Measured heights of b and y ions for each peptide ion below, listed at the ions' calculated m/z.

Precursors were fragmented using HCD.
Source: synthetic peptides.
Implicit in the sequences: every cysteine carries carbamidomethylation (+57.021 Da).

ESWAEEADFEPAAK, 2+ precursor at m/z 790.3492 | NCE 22
147.113	12	y1
217.082	4	b2
218.150	12	y2
289.187	4	y3
386.240	100	y4
403.161	23	b3
474.198	25	b4
515.282	24	y5
553.754	2	y10²⁺
589.272	4	y11²⁺
603.241	21	b5
662.351	23	y6
682.312	45	y12²⁺
725.828	3	y13²⁺
732.284	14	b6
777.378	53	y7
803.321	11	b7
848.415	64	y8
918.348	8	b8
977.457	73	y9
1065.416	8	b9
1106.500	64	y10
1177.537	45	y11
1194.459	19	b10
1362.548	2	b12
1363.616	6	y12
1433.586	4	b13

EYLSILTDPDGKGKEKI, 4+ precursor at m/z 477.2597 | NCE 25
132.102	19	y1
260.197	3	y2
293.113	3	b2
324.522	19	y9³⁺
362.865	4	y10³⁺
380.240	8	y7²⁺
396.547	5	y11³⁺
406.197	3	b3
434.242	12	y12³⁺
437.753	4	y8²⁺
486.280	100	y9²⁺
493.229	6	b4
500.947	7	y14³⁺
538.642	2	y15³⁺
543.793	28	y10²⁺
574.356	4	y5
592.996	3	y16³⁺
594.317	89	y11²⁺
606.313	5	b5
650.859	46	y12²⁺
707.401	5	y13²⁺
750.917	6	y14²⁺
971.552	4	y9

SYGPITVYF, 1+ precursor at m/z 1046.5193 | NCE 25
308.124	3	b3
329.150	30	y2
405.177	5	b4
518.261	53	b5
529.266	17	y4
619.309	48	b6
718.377	100	b7
739.403	28	y6
796.424	33	y7
881.440	42	b8
959.487	2	y8

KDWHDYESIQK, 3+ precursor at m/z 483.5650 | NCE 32
147.113	100	y1
244.129	11	b2
275.171	57	y2
284.137	24	b4²⁺
341.651	48	b5²⁺
384.200	4	y6²⁺
388.255	17	y3
423.182	13	b6²⁺
430.208	7	b3
475.287	74	y4
487.704	26	b7²⁺
510.243	83	y8²⁺
531.220	85	b8²⁺
567.267	24	b4
587.762	13	b9²⁺
603.283	37	y9²⁺
604.330	63	y5
651.791	13	b10²⁺
660.796	80	y10²⁺
682.294	30	b5
767.393	54	y6
845.358	11	b6
882.420	61	y7
974.400	11	b7
1019.479	15	y8
1061.432	37	b8
1174.516	13	b9